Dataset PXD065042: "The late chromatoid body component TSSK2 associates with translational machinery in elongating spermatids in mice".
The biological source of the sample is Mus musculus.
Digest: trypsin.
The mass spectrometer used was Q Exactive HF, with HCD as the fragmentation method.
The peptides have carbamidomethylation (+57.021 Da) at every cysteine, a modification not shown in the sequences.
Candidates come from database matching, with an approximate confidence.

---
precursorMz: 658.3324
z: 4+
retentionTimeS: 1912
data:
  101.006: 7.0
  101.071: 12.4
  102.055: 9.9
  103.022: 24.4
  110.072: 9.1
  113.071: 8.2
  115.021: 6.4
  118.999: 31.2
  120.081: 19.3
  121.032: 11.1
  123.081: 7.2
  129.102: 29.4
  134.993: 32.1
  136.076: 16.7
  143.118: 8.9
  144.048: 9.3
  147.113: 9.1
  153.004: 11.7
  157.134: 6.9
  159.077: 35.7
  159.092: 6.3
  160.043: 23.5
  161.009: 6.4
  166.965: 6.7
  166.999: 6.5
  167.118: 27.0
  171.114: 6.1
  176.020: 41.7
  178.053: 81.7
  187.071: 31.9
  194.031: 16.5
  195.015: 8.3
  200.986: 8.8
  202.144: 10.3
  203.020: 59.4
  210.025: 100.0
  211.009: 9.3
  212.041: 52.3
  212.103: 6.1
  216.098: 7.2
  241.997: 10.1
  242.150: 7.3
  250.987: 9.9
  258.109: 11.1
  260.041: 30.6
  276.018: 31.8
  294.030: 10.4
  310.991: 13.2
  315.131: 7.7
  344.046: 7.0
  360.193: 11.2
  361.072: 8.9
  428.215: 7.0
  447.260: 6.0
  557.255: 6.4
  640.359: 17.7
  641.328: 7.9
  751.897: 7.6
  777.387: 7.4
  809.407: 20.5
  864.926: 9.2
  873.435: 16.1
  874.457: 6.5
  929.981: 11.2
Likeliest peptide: DAAGLESQLQDTQELLQEETRQK, fairly confident
Molecular formula: C108H180N32O44; Matched intensity: 20%; Cleavages seen: 10 of 22; From protein: Myosin-10 (Myh10, Q61879); Position in protein: 1309-1331; Species: Mus musculus; Observed mass: 2629.300 Da; Stretches of unproven order: D1-A2, S7-Q8, T12-Q22
Annotation: {"immonium Q": 101.07, "immonium E": 102.06, "y1-18": 129.10, "y1": 147.11, "a2": 159.08, "b2": 187.07, "b3": 258.11, "b4": 315.13, "b5": 428.22, "b6": 557.26, "y12^2+": 751.90, "y13^2+": 809.41, "y14-17^2+": 864.93, "y14^2+": 873.44, "y15^2+": 929.98}